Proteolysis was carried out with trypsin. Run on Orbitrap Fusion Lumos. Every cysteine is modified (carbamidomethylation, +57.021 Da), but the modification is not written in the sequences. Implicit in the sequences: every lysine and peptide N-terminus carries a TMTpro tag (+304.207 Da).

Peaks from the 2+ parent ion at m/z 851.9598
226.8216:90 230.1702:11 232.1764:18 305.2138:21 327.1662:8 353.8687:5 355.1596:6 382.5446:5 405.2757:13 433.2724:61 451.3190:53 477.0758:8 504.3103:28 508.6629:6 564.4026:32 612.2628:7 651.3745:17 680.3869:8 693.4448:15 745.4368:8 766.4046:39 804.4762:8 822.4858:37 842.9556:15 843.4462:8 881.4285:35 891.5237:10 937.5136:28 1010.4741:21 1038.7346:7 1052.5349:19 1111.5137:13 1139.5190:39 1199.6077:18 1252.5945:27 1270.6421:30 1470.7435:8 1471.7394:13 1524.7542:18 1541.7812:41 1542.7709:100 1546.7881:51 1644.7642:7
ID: QAFDDEELK
Match confidence: very strong
Modified residues: only the fixed ones
Theoretical neutral mass: 1701.9071 Da
Error: -1.2 ppm
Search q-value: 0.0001
Order not fixed by the main ion series: none
Peak annotations: 305.2138 cleaved tag | 405.2757 a1 | 433.2724 b1 | 451.3190 y1 | 504.3103 b2 | 564.4026 y2 | 651.3745 b3 | 693.4448 y3 | 766.4046 b4 | 804.4762 y4-18 | 822.4858 y4 | 842.9556 precursor-18^2+ | 843.4462 precursor-17^2+ | 881.4285 b5 | 937.5136 y5 | 1010.4741 b6 | 1052.5349 y6 | 1111.5137 a7 | 1139.5190 b7 | 1199.6077 y7 | 1252.5945 b8 | 1270.6421 y8